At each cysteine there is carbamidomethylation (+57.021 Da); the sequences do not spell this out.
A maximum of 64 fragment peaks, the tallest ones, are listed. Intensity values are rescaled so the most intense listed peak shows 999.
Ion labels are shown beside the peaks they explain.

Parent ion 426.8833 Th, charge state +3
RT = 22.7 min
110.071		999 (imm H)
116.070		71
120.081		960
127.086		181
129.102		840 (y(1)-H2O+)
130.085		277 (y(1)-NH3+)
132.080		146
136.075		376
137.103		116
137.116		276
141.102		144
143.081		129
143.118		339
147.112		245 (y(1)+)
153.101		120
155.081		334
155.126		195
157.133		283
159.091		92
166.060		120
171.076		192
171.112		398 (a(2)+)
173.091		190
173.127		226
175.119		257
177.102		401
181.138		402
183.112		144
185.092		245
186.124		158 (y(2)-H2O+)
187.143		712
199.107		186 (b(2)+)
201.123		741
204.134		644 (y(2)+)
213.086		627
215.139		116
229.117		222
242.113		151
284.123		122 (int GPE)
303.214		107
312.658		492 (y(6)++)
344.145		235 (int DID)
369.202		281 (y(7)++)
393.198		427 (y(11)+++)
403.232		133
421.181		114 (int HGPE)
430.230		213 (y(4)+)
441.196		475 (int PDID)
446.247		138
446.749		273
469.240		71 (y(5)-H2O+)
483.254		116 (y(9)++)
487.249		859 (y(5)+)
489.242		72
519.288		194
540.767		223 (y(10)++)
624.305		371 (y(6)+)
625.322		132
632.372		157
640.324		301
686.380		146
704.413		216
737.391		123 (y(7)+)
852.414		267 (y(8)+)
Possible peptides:
#1 TPDIDIHGPEGK, 0.99
Modifications: none; Chemical formula: C55H87N15O20; Matched intensity: 44%; Backbone bonds with an ion: 10 of 11; Protein: Neuroblast differentiation-associated protein AHNAK (AHNAK, Q09666); Protein's organism: Homo sapiens; Stretches of unproven order: P9-E10

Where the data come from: Species: Homo sapiens. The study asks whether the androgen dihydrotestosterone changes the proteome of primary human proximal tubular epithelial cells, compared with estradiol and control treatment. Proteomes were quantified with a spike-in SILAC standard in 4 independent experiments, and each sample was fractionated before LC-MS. Sample conditions: material: primary proximal tubular epithelial cells; method: SILAC spike-in (heavy reference), Q Exactive. Ion dissociation was performed by HCD.